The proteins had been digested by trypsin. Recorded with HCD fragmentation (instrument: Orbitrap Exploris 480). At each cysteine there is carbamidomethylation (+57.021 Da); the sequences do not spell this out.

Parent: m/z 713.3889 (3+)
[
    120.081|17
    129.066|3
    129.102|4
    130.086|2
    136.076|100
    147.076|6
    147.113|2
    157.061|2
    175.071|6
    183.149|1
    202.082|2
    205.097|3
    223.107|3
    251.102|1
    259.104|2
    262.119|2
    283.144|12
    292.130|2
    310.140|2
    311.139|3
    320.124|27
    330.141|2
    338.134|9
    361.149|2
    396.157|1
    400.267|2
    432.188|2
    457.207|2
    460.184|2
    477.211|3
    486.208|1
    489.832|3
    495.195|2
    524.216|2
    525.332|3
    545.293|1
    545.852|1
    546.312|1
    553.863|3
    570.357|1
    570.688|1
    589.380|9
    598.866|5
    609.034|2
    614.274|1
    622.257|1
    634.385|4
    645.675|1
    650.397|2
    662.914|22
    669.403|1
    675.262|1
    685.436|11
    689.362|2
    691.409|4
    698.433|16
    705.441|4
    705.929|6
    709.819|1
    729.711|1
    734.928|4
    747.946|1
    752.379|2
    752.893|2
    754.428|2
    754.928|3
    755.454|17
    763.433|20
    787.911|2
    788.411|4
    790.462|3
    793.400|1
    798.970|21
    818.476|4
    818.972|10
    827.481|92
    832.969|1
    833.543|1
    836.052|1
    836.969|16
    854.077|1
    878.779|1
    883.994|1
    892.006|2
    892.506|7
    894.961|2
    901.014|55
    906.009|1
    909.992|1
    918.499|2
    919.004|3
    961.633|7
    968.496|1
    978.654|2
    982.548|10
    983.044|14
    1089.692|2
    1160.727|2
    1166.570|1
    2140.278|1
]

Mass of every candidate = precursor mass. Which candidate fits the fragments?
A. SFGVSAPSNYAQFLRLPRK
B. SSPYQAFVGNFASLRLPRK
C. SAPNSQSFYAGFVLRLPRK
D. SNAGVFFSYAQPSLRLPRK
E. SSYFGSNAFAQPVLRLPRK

Option E.

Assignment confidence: 99%
Assigned peaks:
mz,ion
136.076,imm(Y)
827.481,y15++
901.014,y16++
320.124,b3-H2O
662.914,y11++
798.970,y14++
755.454,y13++
120.081,imm(F)
698.433,y12++
983.044,y17++ isotope
283.144,internal YF-CO
982.548,y17++
818.972,y15-NH3++
589.380,y10++
338.134,b3
892.506,y16-NH3++
961.633,y8-NH3
147.076,a2
175.071,b2
818.476,y15-H2O++
129.102,y1-H2O
790.462,y14-NH3++
223.107,internal SY-CO
553.863,y9++
489.832,y8++
311.139,internal YF
205.097,internal FG
400.267,y3
978.654,y8
292.130,internal FGS
157.061,b2-H2O
147.113,y1
1160.727,y10-NH3
130.086,y1-NH3
1089.692,y9-NH3
892.006,y16-H2O++
310.140,a3
524.216,b5-H2O
202.082,internal SN
330.141,internal GSNA
259.104,internal GSN
251.102,internal SY